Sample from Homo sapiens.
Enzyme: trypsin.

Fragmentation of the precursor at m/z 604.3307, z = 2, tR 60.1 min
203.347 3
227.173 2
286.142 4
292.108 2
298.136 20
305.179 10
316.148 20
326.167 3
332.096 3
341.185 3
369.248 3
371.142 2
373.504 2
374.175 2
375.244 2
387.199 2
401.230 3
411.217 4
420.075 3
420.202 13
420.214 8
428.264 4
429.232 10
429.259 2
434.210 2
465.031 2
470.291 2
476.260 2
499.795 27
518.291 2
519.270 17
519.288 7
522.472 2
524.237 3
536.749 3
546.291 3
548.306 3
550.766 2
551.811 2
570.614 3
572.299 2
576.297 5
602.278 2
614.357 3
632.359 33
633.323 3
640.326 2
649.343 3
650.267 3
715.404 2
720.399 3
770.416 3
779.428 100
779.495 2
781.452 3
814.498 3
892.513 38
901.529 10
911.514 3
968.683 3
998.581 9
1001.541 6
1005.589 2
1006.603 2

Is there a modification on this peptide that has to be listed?
None.

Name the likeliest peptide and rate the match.
DSLIFLVDASK
ID confidence: 99%
Lower-ranked matches: none

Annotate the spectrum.
227.17,internal LI
298.14,b3-H2O
305.18,y3
316.15,b3
411.22,b4-H2O
420.21,y4
429.23,b4
519.27,y5
548.31,a5
576.30,b5
614.36,y6-H2O
632.36,y6
779.43,y7
892.51,y8
1005.59,y9

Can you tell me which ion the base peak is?
The identity of the m/z 779.428 peak is y7: the last 7 residues (FLVDASK), charge 1+.

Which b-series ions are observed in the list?
b3, b4 and b5.

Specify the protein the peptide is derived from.
X-ray repair cross-complementing protein 6 (XRCC6, P12956), residues 36 to 46.

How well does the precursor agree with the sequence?
The calculated m/z equals 604.3321; accordingly, the error equals -2.3 ppm.